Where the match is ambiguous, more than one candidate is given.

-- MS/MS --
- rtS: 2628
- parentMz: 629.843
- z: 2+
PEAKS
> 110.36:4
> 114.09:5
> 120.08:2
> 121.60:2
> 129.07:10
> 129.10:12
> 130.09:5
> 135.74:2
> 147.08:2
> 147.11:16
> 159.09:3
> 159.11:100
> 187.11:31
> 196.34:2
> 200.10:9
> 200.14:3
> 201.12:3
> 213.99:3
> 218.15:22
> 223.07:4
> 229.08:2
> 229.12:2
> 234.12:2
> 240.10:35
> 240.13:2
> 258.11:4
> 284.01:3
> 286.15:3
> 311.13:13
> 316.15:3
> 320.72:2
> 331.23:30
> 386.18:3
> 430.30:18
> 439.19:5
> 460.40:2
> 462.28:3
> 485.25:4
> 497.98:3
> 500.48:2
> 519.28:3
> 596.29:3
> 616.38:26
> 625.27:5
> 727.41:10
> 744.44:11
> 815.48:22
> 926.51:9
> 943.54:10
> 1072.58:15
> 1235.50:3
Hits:
1. SVEQAQWVLAK (prob. 99%)
Modifications: none; Calculated monoisotopic mass: 1257.6717 Da; Backbone bonds with an ion: 9 of 10; Organism: Homo sapiens; Measured neutral mass: 1257.671 Da
Peak annotations: {"y1-H2O": 129.10, "y1-NH3": 130.09, "y1": 147.11, "imm W": 159.09, "a2": 159.11, "b2": 187.11, "internal-QA": 200.10, "y2-H2O": 200.14, "y2-NH3": 201.12, "y2": 218.15, "internal-VE": 229.12, "internal-EQ-H2O": 240.10, "internal-EQ": 258.11, "internal-WV": 286.15, "b3": 316.15, "y3": 331.23, "internal-AQW": 386.18, "y4": 430.30, "internal-AQWV": 485.25, "y5": 616.38, "y6-NH3": 727.41, "y6": 744.44, "y7": 815.48, "y8-NH3": 926.51, "y8": 943.54, "y9": 1072.58}

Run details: The sample originates from Homo sapiens. Fragmentation: HCD.